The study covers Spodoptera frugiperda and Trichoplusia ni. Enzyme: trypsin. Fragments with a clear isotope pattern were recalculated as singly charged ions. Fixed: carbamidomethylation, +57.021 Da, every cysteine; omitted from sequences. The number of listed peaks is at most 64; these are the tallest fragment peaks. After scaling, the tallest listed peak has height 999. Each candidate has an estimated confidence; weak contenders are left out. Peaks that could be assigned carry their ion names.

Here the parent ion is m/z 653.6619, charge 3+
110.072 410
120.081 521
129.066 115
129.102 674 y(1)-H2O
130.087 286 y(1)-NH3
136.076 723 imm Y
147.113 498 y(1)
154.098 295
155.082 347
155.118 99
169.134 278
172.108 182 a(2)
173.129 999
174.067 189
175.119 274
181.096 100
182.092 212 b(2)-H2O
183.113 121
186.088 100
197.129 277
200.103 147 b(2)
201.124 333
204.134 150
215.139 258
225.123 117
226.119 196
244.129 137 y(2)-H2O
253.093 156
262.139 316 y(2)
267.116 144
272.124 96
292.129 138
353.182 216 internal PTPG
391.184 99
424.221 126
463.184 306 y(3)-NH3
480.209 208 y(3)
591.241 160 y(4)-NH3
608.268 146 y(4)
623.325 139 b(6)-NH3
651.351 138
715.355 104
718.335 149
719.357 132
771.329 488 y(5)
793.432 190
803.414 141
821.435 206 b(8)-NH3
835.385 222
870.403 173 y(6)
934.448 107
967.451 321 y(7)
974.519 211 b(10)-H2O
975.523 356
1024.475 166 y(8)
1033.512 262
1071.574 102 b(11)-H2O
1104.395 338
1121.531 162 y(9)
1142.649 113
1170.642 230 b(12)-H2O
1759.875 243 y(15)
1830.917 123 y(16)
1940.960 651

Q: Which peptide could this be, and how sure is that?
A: QAANVRPTPGPVYQW(diox)DK - fairly high, 90%

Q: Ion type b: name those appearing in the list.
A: b2.